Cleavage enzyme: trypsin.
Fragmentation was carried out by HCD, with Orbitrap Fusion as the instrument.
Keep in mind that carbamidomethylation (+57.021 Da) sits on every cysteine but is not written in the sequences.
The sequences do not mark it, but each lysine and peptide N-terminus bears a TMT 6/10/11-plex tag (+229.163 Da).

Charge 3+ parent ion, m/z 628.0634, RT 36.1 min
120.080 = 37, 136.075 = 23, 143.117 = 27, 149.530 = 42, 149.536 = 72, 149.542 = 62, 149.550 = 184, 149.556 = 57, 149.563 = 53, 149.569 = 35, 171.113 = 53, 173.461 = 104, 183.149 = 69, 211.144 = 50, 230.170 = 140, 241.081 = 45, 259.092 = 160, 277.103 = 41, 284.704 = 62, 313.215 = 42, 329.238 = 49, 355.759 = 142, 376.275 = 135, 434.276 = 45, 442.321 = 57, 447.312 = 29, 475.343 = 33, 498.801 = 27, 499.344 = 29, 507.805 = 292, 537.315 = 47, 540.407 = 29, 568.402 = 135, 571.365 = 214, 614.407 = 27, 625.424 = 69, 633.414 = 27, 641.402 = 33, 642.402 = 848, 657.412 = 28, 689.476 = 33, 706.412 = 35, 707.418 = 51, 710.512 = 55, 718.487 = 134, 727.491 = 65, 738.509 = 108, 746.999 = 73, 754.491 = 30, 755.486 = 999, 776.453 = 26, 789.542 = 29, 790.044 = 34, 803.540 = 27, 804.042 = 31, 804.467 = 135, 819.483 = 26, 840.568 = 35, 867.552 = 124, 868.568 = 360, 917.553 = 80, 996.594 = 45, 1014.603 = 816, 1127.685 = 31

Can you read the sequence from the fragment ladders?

Converting the precursor at m/z 628.0634 (3+) to neutral mass gives 1881.168 Da.

y ions in order from the C-terminus, measured from water plus a proton (19.018):
y2 277.103: +258.085 = perhaps E + E
y? 804.467: +527.364 = a gap, not read here
y? 917.553: +113.086 = L/I
y? 1014.603: +97.050 = P
y? 1127.685: +113.082 = L/I
Remaining mass between the last y ion and MH+: 754.49 = a gap, not read here

We read the b series from the N-terminus, starting from a proton (1.007):
b1 329.238: +328.231 = V with the terminal +229.16
b2 442.321: +113.083 = L/I
b3 571.365: +129.044 = E
b4 642.402: +71.037 = A
b5 755.486: +113.084 = L/I
b6 868.568: +113.082 = L/I

So far the sequence reads VLEALLPL(527.364 Da)(258.085 Da), with masses in place of the unread parts. Leu and Ile weigh the same, so both are written L.

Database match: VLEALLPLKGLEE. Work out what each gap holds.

527.364: K[+229.1629]GL, 527.363 by calculation
258.085: EE, 258.085 by calculation
Peptide mass: 1881.159 Da (calculated).

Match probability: 99%
Identified fragments:
277.103 → y2+
804.467 → y5+
917.553 → y6+
1014.603 → y7+
507.805 → y7++
1127.685 → y8+
329.238 → b1+
442.321 → b2+
571.365 → b3+
642.402 → b4+
755.486 → b5+
868.568 → b6+
718.487 → b9++
746.999 → b10++
803.540 → b11++
259.092 → y2-H2O+
996.594 → y7-H2O+
498.801 → y7-H2O++
614.407 → a4+
727.491 → a5+
143.117 → int GL-CO
171.113 → int GL
183.149 → int LP-CO
211.144 → int LP
568.402 → int PLK
625.424 → int PLKG
657.412 → int KGLE
738.509 → int PLKGL
867.552 → int PLKGLE
230.170 → cleaved tag
804.042 → b11++ isotope